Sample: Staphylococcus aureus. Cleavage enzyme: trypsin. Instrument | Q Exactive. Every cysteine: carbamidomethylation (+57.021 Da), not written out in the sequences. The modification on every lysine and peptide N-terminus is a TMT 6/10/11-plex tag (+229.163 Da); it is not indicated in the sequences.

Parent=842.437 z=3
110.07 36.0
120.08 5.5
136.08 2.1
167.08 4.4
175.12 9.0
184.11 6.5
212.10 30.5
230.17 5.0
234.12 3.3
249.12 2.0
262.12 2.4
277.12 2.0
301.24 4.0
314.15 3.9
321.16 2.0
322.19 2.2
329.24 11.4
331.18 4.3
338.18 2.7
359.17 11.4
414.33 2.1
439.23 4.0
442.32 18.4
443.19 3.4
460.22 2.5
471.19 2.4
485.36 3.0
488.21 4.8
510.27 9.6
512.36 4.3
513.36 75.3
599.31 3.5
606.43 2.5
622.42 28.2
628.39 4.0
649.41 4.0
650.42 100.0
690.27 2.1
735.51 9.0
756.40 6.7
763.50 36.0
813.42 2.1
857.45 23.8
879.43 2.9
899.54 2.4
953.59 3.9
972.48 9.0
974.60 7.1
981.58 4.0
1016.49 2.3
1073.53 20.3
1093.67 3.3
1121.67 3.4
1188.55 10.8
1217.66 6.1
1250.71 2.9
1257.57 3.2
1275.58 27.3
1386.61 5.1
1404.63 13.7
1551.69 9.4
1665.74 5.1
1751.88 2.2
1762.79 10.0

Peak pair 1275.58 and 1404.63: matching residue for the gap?
For a gap of 129.05, the match is glutamate (E), with residue mass 129.04.

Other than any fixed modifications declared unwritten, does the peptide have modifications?
No, none to report.

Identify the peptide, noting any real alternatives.
VIAHLPNFESDTDTFVATYR
Chance of being right: 99%

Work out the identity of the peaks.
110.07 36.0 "Imm-H"
120.08 5.5 "Imm-F"
136.08 2.1 "Imm-Y"
167.08 4.4 "?"
175.12 9.0 "y(1)"
184.11 6.5 "int PN-CO"
212.10 30.5 "int PN"
230.17 5.0 "whole tag"
234.12 3.3 "int NF-CO"
249.12 2.0 "int TF"
262.12 2.4 "int NF"
277.12 2.0 "int FE"
301.24 4.0 "a(1)"
314.15 3.9 "?"
321.16 2.0 "y(2)-NH3"
322.19 2.2 "int IAH"
329.24 11.4 "b(1)"
331.18 4.3 "?"
338.18 2.7 "y(2)"
359.17 11.4 "int PNF"
414.33 2.1 "a(2)"
439.23 4.0 "y(3)"
442.32 18.4 "b(2)"
443.19 3.4 "?"
460.22 2.5 "?"
471.19 2.4 "?"
485.36 3.0 "a(3)"
488.21 4.8 "int PNFE"
510.27 9.6 "y(4)"
512.36 4.3 "?"
513.36 75.3 "b(3)"
599.31 3.5 "?"
606.43 2.5 "?"
622.42 28.2 "a(4)"
628.39 4.0 "?"
649.41 4.0 "?"
650.42 100.0 "b(4)"
690.27 2.1 "int PNFESD"
735.51 9.0 "a(5)"
756.40 6.7 "y(6)"
763.50 36.0 "b(5)"
813.42 2.1 "?"
857.45 23.8 "y(7)"
879.43 2.9 "?"
899.54 2.4 "?"
953.59 3.9 "?"
972.48 9.0 "y(8)"
974.60 7.1 "b(7)"
981.58 4.0 "?"
1016.49 2.3 "?"
1073.53 20.3 "y(9)"
1093.67 3.3 "a(8)"
1121.67 3.4 "b(8)"
1188.55 10.8 "y(10)"
1217.66 6.1 "?"
1250.71 2.9 "b(9)"
1257.57 3.2 "y(11)-H2O"
1275.58 27.3 "y(11)"
1386.61 5.1 "y(12)-H2O"
1404.63 13.7 "y(12)"
1551.69 9.4 "y(13)"
1665.74 5.1 "y(14)"
1751.88 2.2 "b(14)-H2O"
1762.79 10.0 "y(15)"

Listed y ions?
y1, y2, y3, y4, y6, y7, y8, y9, y10, y11, y12, y13, y14 and y15.

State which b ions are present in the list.
b1, b2, b3, b4, b5, b7, b8 and b9.

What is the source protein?
Uncharacterized protein (AS572_02945, A0A229LXT7), residues 41 to 60 (other genes whose proteins hold it: 2).